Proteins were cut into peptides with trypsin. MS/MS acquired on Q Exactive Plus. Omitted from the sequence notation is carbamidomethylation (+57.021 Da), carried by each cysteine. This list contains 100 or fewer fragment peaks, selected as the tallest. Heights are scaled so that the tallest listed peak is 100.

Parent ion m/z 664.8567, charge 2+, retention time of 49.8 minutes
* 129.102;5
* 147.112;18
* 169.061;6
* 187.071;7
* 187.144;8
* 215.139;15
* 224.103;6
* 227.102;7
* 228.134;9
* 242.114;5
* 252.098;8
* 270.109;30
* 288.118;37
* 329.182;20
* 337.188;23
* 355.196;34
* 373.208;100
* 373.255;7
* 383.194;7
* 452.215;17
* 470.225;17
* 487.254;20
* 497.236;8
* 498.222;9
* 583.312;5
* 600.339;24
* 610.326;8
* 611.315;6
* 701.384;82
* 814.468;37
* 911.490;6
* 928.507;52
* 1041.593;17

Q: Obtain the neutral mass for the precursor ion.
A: 1327.699 Da, where the mass equals 2 times (m/z − 1.00728).

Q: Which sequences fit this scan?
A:
* EGTLNITLNPEK: 0.99

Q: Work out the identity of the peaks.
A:
147.112 → y1
373.208 → y3
487.254 → y4
600.339 → y5
701.384 → y6
814.468 → y7
928.507 → y8
1041.593 → y9
187.071 → b2
288.118 → b3
129.102 → y1-H2O
355.196 → y3-H2O
470.225 → y4-NH3
583.312 → y5-NH3
911.490 → y8-NH3
169.061 → b2-H2O
270.109 → b3-H2O
383.194 → b4-H2O
497.236 → b5-H2O
498.222 → b5-NH3
610.326 → b6-H2O
187.144 → int. TL-CO
215.139 → int. TL
227.102 → int. PE
228.134 → int. LN
329.182 → int. TLN